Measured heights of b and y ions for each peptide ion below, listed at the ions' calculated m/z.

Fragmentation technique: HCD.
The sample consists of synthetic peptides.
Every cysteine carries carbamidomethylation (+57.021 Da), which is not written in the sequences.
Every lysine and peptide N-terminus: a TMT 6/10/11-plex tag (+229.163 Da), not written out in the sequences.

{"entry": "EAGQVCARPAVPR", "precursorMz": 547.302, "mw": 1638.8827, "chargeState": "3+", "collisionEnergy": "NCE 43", "ions": [[175.119, 70, "y1"], [186.124, 4, "y3(2+)"], [270.169, 18, "y5(2+)"], [272.172, 59, "y2"], [348.219, 4, "y6(2+)"], [359.213, 34, "b1"], [371.240, 10, "y3"], [383.738, 10, "y7(2+)"], [430.250, 21, "b2"], [442.277, 12, "y4"], [463.753, 4, "y8(2+)"], [487.271, 36, "b3"], [513.287, 4, "y9(2+)"], [539.330, 100, "y5"], [551.287, 21, "b8(2+)"], [577.317, 2, "y10(2+)"], [599.814, 3, "b9(2+)"], [605.827, 8, "y11(2+)"], [615.330, 69, "b4"], [635.332, 29, "b10(2+)"], [641.346, 31, "y12(2+)"], [684.866, 15, "b11(2+)"], [714.398, 20, "b5"], [733.393, 6, "b12(2+)"], [874.429, 5, "b6"], [926.499, 1, "y8"], [945.466, 3, "b7"]]}

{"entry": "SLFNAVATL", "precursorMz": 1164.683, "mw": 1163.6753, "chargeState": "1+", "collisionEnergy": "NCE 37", "ions": [[233.150, 1, "y2"], [317.202, 51, "b1"], [430.286, 52, "b2"], [577.355, 43, "b3"], [691.398, 100, "b4"], [762.435, 75, "b5"], [861.503, 26, "b6"], [932.540, 11, "b7"], [1033.588, 1, "b8"]]}

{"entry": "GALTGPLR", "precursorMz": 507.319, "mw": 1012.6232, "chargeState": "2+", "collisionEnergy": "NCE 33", "ions": [[175.119, 84, "y1"], [287.192, 8, "b1"], [358.229, 15, "b2"], [385.256, 3, "y3"], [442.277, 10, "y4"], [471.313, 26, "b3"], [543.325, 10, "y5"], [572.361, 36, "b4"], [629.382, 100, "b5"], [656.409, 9, "y6"], [726.435, 7, "b6"], [727.446, 7, "y7"], [839.519, 45, "b7"]]}

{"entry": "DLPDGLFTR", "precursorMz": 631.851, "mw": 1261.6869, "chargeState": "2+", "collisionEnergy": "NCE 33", "ions": [[175.119, 21, "y1"], [276.167, 3, "y2"], [345.197, 43, "b1"], [423.235, 3, "y3"], [458.281, 29, "b2"], [555.334, 1, "b3"], [593.341, 100, "y5"], [670.361, 68, "b4"], [708.367, 3, "y6"], [727.382, 18, "b5"], [805.420, 29, "y7"], [840.466, 30, "b6"], [918.504, 36, "y8"], [987.535, 14, "b7"], [1088.583, 6, "b8"]]}

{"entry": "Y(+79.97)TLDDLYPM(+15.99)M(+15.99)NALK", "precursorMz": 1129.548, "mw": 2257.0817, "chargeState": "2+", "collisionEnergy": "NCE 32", "ions": [[376.276, 27, "y1"], [473.200, 12, "b1"], [489.360, 9, "y2"], [560.397, 5, "y3"], [574.248, 6, "b2"], [674.440, 6, "y4"], [687.332, 4, "b3"], [802.359, 25, "b4"], [917.385, 42, "b5"], [1030.470, 25, "b6"], [1065.563, 100, "y7"], [1193.533, 42, "b7"], [1228.627, 3, "y8"], [1341.711, 3, "y9"], [1456.738, 3, "y10"]]}

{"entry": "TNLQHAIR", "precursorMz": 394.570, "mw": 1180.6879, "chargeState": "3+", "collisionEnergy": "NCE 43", "ions": [[175.119, 81, "y1"], [248.653, 9, "y4(2+)"], [288.203, 16, "y2"], [331.218, 38, "b1"], [359.240, 43, "y3"], [445.261, 100, "b2"], [496.299, 27, "y4"], [558.345, 19, "b3"], [624.358, 5, "y5"], [686.403, 6, "b4"]]}

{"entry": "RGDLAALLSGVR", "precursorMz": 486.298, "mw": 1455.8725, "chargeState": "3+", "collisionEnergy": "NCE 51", "ions": [[175.119, 39, "y1"], [193.639, 5, "b1(2+)"], [222.150, 4, "b2(2+)"], [274.187, 2, "y2"], [279.664, 100, "b3(2+)"], [331.209, 6, "y3"], [336.206, 8, "b4(2+)"], [358.227, 5, "y7(2+)"], [371.724, 15, "b5(2+)"], [386.271, 2, "b1"], [393.745, 3, "y8(2+)"], [407.243, 12, "b6(2+)"], [418.241, 17, "y4"], [443.293, 3, "b2"], [463.785, 2, "b7(2+)"], [531.325, 9, "y5"], [558.320, 18, "b3"], [644.409, 4, "y6"], [671.404, 9, "b4"], [715.446, 4, "y7"], [742.441, 12, "b5"], [786.483, 6, "y8"], [813.478, 8, "b6"], [899.567, 3, "y9"], [926.562, 2, "b7"]]}

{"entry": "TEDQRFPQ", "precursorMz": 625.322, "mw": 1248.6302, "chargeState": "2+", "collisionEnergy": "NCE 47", "ions": [[147.076, 35, "y1"], [244.129, 100, "y2"], [331.218, 21, "b1"], [391.198, 14, "y3"], [430.227, 12, "b5(2+)"], [460.260, 31, "b2"], [547.299, 20, "y4"], [575.287, 80, "b3"], [675.357, 52, "y5"], [703.346, 22, "b4"], [790.384, 4, "y6"]]}

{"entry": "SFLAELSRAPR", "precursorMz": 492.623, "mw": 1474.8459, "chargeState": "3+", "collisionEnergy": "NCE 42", "ions": [[175.119, 36, "y1"], [250.159, 4, "y4(2+)"], [272.172, 23, "y2"], [293.675, 4, "y5(2+)"], [317.202, 34, "b1"], [343.209, 29, "y3"], [350.217, 41, "y6(2+)"], [414.738, 2, "y7(2+)"], [450.257, 7, "y8(2+)"], [464.271, 100, "b2"], [499.310, 2, "y4"], [506.799, 9, "y9(2+)"], [567.329, 9, "b8(2+)"], [577.355, 78, "b3"], [580.333, 14, "y10(2+)"], [586.342, 5, "y5"], [648.392, 52, "b4"], [651.374, 9, "b10(2+)"], [699.426, 4, "y6"], [777.434, 32, "b5"], [828.469, 4, "y7"], [890.518, 3, "b6"], [899.506, 6, "y8"], [977.551, 2, "b7"], [1012.590, 2, "y9"]]}

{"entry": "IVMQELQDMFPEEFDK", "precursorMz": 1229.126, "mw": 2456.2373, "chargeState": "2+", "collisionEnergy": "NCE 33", "ions": [[343.254, 64, "b1"], [376.276, 100, "y1"], [442.323, 56, "b2"], [491.303, 16, "y2"], [573.363, 36, "b3"], [638.371, 23, "y3"], [701.422, 30, "b4"], [767.414, 15, "y4"], [830.464, 46, "b5"], [896.456, 3, "y5"], [943.548, 24, "b6"], [993.509, 71, "y6"], [1071.607, 15, "b7"], [1140.578, 16, "y7"], [1186.634, 33, "b8"], [1271.618, 16, "y8"], [1317.674, 14, "b9"], [1386.645, 9, "y9"], [1464.743, 11, "b10"], [1514.703, 3, "y10"], [1627.787, 2, "y11"]]}

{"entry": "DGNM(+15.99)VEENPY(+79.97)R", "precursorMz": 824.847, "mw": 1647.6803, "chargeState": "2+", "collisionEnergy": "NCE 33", "ions": [[175.119, 48, "y1"], [345.197, 100, "b1"], [402.219, 12, "b2"], [418.149, 3, "y2"], [515.201, 46, "y3"], [516.262, 17, "b3"], [629.244, 60, "y4"], [663.297, 12, "b4"], [758.287, 29, "y5"], [762.365, 16, "b5"], [887.329, 16, "y6"], [891.408, 21, "b6"], [986.398, 15, "y7"], [1020.451, 23, "b7"], [1133.433, 3, "y8"], [1134.494, 31, "b8"], [1304.498, 22, "y10"], [1474.576, 5, "b10"]]}

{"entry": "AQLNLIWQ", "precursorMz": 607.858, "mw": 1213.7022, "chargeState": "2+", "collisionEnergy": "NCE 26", "ions": [[147.076, 16, "y1"], [333.156, 37, "y2"], [429.266, 2, "b2"], [446.240, 2, "y3"], [542.350, 12, "b3"], [656.393, 13, "b4"], [769.477, 40, "b5"], [882.561, 100, "b6"], [1068.640, 19, "b7"]]}